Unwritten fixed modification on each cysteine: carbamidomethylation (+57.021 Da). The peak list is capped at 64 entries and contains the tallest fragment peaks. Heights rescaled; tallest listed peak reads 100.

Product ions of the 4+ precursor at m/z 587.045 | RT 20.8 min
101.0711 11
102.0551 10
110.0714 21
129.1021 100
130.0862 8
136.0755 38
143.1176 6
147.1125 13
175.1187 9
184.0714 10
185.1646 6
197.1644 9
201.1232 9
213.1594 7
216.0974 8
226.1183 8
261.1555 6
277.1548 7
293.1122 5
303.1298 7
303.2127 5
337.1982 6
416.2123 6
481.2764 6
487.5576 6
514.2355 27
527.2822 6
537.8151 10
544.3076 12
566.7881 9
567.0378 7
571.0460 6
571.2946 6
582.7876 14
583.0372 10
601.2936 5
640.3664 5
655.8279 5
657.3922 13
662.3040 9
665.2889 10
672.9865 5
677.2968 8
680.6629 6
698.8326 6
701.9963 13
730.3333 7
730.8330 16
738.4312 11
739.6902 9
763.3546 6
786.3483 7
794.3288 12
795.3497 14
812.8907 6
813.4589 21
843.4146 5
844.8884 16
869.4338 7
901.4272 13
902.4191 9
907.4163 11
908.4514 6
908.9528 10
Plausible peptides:
1. KLSSQLVEHCQKLEEQM[+15.9949]NK, probability 99%
Modifications: oxidation on M17
Molecular formula: C97H165N29O34S2
Monoisotopic mass: 2344.1515 Da
Share of listed intensity explained: 63%
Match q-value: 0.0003
Order taken from the database: S4-Q5, C10-Q11, E15-M17
Identified fragments:
101.0711 11 imm Q
102.0551 10 imm E
110.0714 21 imm H
129.1021 100 y1-H2O
130.0862 8 y1-NH3
136.0755 38 none
143.1176 6 none
147.1125 13 y1
175.1187 9 none
184.0714 10 none
185.1646 6 none
197.1644 9 none
201.1232 9 none
213.1594 7 none
216.0974 8 none
226.1183 8 none
261.1555 6 y2
277.1548 7 none
293.1122 5 none
303.1298 7 int. SSQ
303.2127 5 none
337.1982 6 none
416.2123 6 int. LSSQ
481.2764 6 none
487.5576 6 y11+++
514.2355 27 none
527.2822 6 b5-NH3
537.8151 10 none
544.3076 12 b5
566.7881 9 none
567.0378 7 none
571.0460 6 p-CH4SO++++
571.2946 6 p-CH4SO++++ 13C
582.7876 14 p-NH3++++
583.0372 10 p-NH3++++ 13C
601.2936 5 y14+++
640.3664 5 b6-NH3
655.8279 5 b11++
657.3922 13 b6
662.3040 9 y10++
665.2889 10 y5
672.9865 5 y16+++
677.2968 8 none
680.6629 6 none
698.8326 6 y11-CH4SO++
701.9963 13 y17+++
730.3333 7 y6-CH4SO
730.8330 16 y11++
738.4312 11 none
739.6902 9 y18+++
763.3546 6 y12-CH4SO++
786.3483 7 y12-H2O++
794.3288 12 y6
795.3497 14 y12++
812.8907 6 y13-CH4SO++
813.4589 21 none
843.4146 5 y7-CH4SO
844.8884 16 y13++
869.4338 7 y14-CH4SO++
901.4272 13 y14++
902.4191 9 none
907.4163 11 y7
908.4514 6 none
908.9528 10 none

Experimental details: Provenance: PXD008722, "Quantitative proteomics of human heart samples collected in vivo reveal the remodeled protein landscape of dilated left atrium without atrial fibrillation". The sample was taken from Homo sapiens. Deep label-free proteomics of cardiac biopsies taken during mitral valve surgery from patients with mitral valve regurgitation and dilated left atrium but no atrial fibrillation, comparing right atrium, left atrium and left ventricle. These runs cover only right atrial biopsies from three individuals, each pre-fractionated into 12 high-pH fractions. The sample: material: right atrium biopsy; clinical group: mitral valve regurgitation; fraction: 4. The protease here was trypsin. Run on Q Exactive, fragmented with HCD.